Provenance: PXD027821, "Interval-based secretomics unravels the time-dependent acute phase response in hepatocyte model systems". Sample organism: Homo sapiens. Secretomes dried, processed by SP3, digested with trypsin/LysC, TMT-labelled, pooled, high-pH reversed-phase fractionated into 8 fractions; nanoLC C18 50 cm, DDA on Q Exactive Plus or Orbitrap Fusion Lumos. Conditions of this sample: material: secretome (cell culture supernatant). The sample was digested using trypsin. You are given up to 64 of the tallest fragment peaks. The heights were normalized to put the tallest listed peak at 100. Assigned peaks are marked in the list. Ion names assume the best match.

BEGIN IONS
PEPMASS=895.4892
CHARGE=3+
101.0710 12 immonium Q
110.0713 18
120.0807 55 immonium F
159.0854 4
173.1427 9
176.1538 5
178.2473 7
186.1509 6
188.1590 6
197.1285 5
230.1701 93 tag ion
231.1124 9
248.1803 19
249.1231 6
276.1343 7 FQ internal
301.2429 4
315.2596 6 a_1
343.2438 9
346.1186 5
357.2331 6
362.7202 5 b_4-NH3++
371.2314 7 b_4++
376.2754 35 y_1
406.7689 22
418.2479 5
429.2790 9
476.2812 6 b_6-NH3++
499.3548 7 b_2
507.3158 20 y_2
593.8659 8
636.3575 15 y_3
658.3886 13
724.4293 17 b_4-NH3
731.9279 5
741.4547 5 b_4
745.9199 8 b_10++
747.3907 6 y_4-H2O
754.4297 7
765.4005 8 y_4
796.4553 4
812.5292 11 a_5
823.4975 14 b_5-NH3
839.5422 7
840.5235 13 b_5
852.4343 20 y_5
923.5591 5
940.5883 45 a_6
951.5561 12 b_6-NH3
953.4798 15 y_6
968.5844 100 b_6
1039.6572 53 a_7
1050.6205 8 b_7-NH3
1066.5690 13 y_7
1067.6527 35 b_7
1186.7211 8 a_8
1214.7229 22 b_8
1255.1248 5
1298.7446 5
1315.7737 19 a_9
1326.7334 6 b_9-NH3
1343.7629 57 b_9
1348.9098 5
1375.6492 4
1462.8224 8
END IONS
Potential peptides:
1. (tmt)-IRQNVQVFEFQLTSEEMK(tmt) (99%)
Error: +1.8 ppm
Intensity explained: 77%
Backbone bonds with an ion: 15 of 17
Precursor neutral mass: 2683.446 Da